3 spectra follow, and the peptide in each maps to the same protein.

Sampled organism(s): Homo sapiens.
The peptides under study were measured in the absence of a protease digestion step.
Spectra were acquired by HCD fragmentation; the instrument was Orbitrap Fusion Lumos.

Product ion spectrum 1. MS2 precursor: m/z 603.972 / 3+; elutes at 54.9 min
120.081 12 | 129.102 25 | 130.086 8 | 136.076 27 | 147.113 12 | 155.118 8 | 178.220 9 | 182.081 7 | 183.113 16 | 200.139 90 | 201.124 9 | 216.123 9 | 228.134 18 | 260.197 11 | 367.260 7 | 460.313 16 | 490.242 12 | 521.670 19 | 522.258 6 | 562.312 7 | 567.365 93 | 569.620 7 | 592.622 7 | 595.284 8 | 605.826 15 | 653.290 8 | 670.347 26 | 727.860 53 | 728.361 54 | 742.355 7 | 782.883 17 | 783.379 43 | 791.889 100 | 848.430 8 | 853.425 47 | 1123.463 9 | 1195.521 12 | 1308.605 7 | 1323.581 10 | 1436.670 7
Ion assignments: 791.89 y14^2+, 200.14 a2, 728.36 y13^2+ isotope, 727.86 y13^2+, 783.38 y14-NH3^2+, 670.35 y12^2+, 129.10 y1-H2O, 228.13 b2, 782.88 y14-H2O^2+, 460.31 y4, 183.11 int SL-H2O, 605.83 y11^2+, 120.08 imm(F), 147.11 y1, 260.20 y2, 201.12 int SL, 130.09 y1-NH3, 848.43 y15^2+, 562.31 y10^2+
Candidate sequences:
  NLQDESFTRGSDSLIK: very strong

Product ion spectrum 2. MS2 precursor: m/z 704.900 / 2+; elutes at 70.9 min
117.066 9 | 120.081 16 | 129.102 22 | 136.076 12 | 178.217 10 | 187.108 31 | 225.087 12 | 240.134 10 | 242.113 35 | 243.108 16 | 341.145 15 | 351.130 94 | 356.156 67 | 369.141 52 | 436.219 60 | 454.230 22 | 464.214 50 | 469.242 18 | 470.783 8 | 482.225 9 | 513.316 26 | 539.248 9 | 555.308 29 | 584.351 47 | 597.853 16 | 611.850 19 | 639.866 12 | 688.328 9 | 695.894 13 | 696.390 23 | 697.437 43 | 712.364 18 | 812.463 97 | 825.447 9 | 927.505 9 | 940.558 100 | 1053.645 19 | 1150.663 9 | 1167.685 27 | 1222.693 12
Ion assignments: 940.56 y9, 812.46 y8, 356.16 b3, 584.35 y6, 697.44 y7, 242.11 b2, 187.11 y2, 555.31 b10^2+, 1167.69 y11, 513.32 y5, 696.39 precursor-NH3^2+, 1053.65 y10, 611.85 b11^2+, 712.36 b6, 469.24 b4, 243.11 int QN, 695.89 precursor-H2O^2+, 639.87 y12-NH3^2+, 225.09 b2-NH3, 1222.69 b11, 1150.66 y11-NH3, 825.45 b7, 470.78 y9^2+
Candidate sequences:
  [Acetyl]-AQNLKDLAGRLPA: very strong

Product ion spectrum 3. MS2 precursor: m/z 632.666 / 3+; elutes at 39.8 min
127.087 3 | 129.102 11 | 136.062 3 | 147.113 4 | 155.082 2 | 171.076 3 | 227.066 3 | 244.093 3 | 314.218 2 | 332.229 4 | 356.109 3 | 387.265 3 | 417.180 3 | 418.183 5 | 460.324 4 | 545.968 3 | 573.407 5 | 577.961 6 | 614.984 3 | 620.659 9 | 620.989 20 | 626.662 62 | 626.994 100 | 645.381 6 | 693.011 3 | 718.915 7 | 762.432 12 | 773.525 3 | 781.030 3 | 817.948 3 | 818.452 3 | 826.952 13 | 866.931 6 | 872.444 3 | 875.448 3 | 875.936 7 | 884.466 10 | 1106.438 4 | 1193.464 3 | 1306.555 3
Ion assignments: 626.99 precursor-NH3^3+, 626.66 precursor-H2O^3+, 826.95 y15^2+, 762.43 y14^2+, 129.10 y1-H2O, 884.47 y16^2+, 718.92 y13^2+, 866.93 b16-NH3^2+, 645.38 y12^2+, 573.41 y5, 1106.44 b10-NH3, 332.23 y3, 147.11 y1, 460.32 y4, 227.07 b2-NH3, 773.53 y7, 818.45 y15-H2O^2+ isotope, 1306.56 b12-NH3, 244.09 b2, 387.27 y7^2+, 817.95 y15-H2O^2+, 356.11 b3-NH3, 1193.46 b11-NH3, 875.45 b16^2+, 314.22 y3-H2O
Candidate sequences:
  QDESFTRGSDSLIKGKK: very strong

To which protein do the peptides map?
Prohibitin-2 (PHB2, Q99623).

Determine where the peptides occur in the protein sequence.
AQNLKDLAGRLPA (2-14), NLQDESFTRGSDSLIK (281-296), QDESFTRGSDSLIKGKK (283-299).

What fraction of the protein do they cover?
Sequence coverage: 32/299 residues, 11%.